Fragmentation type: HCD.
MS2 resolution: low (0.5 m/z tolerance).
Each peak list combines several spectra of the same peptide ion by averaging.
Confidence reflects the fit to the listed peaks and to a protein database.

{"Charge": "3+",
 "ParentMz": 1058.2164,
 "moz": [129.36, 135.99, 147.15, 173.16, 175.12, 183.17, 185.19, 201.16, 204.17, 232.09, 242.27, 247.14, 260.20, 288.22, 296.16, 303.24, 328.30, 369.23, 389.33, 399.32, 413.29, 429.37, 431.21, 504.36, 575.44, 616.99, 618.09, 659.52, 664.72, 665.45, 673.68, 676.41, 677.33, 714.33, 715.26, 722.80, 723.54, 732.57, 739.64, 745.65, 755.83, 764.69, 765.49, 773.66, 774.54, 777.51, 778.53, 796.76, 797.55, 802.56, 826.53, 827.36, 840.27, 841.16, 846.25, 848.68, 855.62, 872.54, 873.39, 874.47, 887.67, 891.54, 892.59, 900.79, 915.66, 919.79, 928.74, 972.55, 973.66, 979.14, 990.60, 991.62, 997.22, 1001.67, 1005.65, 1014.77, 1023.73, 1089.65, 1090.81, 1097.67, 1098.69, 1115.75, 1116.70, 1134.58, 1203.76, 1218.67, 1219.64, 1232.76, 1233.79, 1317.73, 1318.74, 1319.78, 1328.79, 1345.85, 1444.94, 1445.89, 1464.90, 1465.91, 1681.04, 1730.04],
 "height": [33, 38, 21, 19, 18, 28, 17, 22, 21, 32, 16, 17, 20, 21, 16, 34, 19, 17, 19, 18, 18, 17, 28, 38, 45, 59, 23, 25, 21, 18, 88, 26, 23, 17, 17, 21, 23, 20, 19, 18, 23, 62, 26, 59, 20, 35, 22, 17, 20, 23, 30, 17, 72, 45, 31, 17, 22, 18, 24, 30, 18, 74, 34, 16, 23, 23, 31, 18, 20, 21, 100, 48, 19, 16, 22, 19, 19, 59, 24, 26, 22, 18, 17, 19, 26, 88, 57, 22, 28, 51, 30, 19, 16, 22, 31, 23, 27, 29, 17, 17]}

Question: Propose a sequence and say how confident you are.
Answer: C[+57.0215]AAQPIHVQLNLVTYFVEVVNTTADELK
Confidence in the match: 99%

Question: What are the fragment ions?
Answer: 135.99 is immonium Y, 147.15 is y1, 204.17 is a2, 232.09 is b2, 242.27 is y2-H2O, 260.20 is y2, 288.22 is y5 2+, 303.24 is b3, 389.33 is y3, 413.29 is b4-H2O, 431.21 is b4, 504.36 is y4, 575.44 is y5, 616.99 is b11 2+, 673.68 is b12 2+, 676.41 is y6, 764.69 is b14-H2O 2+, 773.66 is b14 2+, 777.51 is y7, 846.25 is b15-H2O 2+, 874.47 is y8-NH3, 891.54 is y8, 892.59 is y8 isotope, 919.79 is b16-H2O 2+, 928.74 is b16 2+, 972.55 is y9-H2O, 990.60 is y9, 991.62 is y9 isotope, 1005.65 is b9, 1089.65 is y10, 1090.81 is y10 isotope, 1218.67 is y11, 1219.64 is y11 isotope, 1232.76 is b11, 1317.73 is y12, 1318.74 is y12 isotope, 1328.79 is b12-NH3, 1345.85 is b12, 1444.94 is b13, 1445.89 is b13 isotope, 1464.90 is y13, 1465.91 is y13 isotope

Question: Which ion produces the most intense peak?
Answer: The ion y9 accounts for m/z 990.60: the last 9 residues (VNTTADELK), charge 1+.

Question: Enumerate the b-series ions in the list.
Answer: b2, b3, b4, b9, b11, b12, b13, b14 and b16.